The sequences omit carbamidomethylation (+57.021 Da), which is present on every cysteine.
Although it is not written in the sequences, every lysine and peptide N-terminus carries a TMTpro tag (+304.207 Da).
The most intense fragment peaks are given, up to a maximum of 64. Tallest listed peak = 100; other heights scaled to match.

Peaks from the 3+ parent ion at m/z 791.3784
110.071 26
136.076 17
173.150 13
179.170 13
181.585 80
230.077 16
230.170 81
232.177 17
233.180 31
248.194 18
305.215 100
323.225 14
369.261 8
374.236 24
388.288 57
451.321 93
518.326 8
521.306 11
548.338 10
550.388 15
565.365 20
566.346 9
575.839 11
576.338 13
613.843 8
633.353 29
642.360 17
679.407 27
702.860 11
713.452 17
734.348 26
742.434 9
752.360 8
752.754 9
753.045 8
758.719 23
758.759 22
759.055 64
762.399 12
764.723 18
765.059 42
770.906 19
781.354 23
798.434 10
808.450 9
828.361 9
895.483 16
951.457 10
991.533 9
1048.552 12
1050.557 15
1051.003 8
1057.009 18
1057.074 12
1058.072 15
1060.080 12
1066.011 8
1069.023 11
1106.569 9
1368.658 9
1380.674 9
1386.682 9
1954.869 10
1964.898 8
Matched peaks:
ion	m/z
y1	451.321
y2	550.388
y3	713.452
y7^2	613.843
y10^2	770.906
y10-17^2	762.399
b4-98	734.348
b11-98^2	781.354
p-98^3	758.719
immonium Y	136.076
intact tag	305.215
Call: S[+79.9663]MNDQGEQRNDYVK, 90%
Formula: C83[13C]14H157N24[15N]4O36PS
Calculated monoisotopic mass: 2371.1125 Da
Precursor mass error: +0.4 ppm
Bonds covered: 5 of 13
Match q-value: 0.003
Protein: Uncharacterized protein (PF3D7_0913600, Q8I316)
Taxon: Plasmodium falciparum
Observed mass: 2371.113 Da
Order not shown by the fragments: S1-D4, Q5-E7, Q8-D11

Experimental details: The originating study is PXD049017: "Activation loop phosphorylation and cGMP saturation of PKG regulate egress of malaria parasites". The sample under study is from Plasmodium falciparum 3D7. The sample: strain: 3D7; material: schizonts; treatment: compound 2 for 2 h then washout for 15 min; extract: phosphopeptides (SMOAC TiO2 and Fe-NTA), high pH reversed-phase fraction; tmt mix: PKG-GFP control, pkg T695A and pkg T695E lines (rapamycin treated), 3 biological x 2 technical replicates; fraction: 4. Protease used: trypsin. MS/MS on Orbitrap Eclipse, fragmentation by HCD.